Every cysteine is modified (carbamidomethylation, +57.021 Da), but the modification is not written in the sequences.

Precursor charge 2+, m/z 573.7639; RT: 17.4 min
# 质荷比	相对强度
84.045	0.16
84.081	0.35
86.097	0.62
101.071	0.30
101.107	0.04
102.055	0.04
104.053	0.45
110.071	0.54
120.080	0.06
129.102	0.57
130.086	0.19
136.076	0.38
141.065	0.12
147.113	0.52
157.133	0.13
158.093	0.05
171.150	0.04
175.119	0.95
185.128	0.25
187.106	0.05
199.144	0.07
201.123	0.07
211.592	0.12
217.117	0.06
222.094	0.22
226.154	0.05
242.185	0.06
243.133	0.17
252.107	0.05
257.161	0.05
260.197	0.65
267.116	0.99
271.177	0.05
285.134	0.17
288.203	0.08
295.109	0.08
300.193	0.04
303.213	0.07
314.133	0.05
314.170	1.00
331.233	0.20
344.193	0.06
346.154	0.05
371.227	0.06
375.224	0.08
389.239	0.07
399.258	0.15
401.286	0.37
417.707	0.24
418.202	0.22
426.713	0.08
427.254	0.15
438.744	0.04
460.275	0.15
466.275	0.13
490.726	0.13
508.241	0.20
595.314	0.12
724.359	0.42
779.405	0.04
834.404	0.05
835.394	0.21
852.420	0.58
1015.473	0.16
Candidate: MYQEEYKR
P(correct): 99%
Runners-up: nothing close
Modifications: none
Mass error: -3.7 ppm
Cleavages seen: 7 of 7
Order not fixed by the main ion series: none
What each peak is: a(2) at 267.116, y(1) at 175.119, y(6) at 852.420, imm. M at 104.053, y(5) at 724.359, imm. Y at 136.076, imm. K-NH3 at 84.081, imm. Q at 101.071, y(6)-H2O²⁺ at 417.707, y(6)-NH3²⁺ at 418.202, y(6)-NH3 at 835.394, y(7)²⁺ at 508.241, y(7) at 1015.473, imm. E-H2O at 84.045, y(3) at 466.275, y(4) at 595.314, y(6)²⁺ at 426.713, b(2) at 295.109, y(2) at 303.213, y(1)-NH3 at 158.093, y(6)-H2O at 834.404, imm. E at 102.055, imm. K at 101.107

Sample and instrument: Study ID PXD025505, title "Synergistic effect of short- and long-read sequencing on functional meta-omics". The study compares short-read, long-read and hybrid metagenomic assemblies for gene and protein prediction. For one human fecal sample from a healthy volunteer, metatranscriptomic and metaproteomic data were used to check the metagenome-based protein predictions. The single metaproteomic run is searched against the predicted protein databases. The enzyme used for digestion was trypsin. Instrument for these spectra: Q Exactive HF.